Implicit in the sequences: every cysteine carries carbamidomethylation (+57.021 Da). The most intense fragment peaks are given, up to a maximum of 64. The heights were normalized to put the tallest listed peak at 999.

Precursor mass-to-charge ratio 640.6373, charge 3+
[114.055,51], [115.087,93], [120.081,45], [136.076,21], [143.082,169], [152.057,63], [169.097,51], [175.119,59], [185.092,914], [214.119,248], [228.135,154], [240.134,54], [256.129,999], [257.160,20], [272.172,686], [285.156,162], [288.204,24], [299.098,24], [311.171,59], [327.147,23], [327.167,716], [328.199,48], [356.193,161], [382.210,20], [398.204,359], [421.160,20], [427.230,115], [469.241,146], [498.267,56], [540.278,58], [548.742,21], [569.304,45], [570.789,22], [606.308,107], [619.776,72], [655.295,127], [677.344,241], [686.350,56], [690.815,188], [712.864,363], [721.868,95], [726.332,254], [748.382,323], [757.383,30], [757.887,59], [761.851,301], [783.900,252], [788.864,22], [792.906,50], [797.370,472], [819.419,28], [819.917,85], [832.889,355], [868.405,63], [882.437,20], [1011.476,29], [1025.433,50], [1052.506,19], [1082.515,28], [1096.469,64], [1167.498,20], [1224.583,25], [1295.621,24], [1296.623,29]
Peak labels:
ion	m/z
y1	175.119
y2	272.172
y4	498.267
y5	569.304
y5++	285.156
y16++	690.815
y17++	726.332
y18++	761.851
y19++	797.370
y20++	832.889
y21++	868.405
b1	114.055
b2	185.092
b3	256.129
b4	327.167
b5	398.204
b6	469.241
b7	540.278
a3	228.135
int AA-CO	115.087
int AA	143.082
int AAA	214.119
Best hit: [Acetyl]-AAAAAAAGGGPDGGGEGAAEPPR 90%
Modifications: acetylation on the N-terminus; Matched intensity: 69%; Backbone bonds with an ion: 11 of 22; Source protein: Pro-neuregulin-3, membrane-bound isoform (NRG3, P56975); Position in protein: 28-50; Protein's organism: Homo sapiens; Observed mass: 1918.890 Da; Order taken from the database: G8-A18, E20-P21

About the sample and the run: Sample species: Homo sapiens. Experimental condition: method: Q Exactive. Tandem mass spectra were obtained by HCD.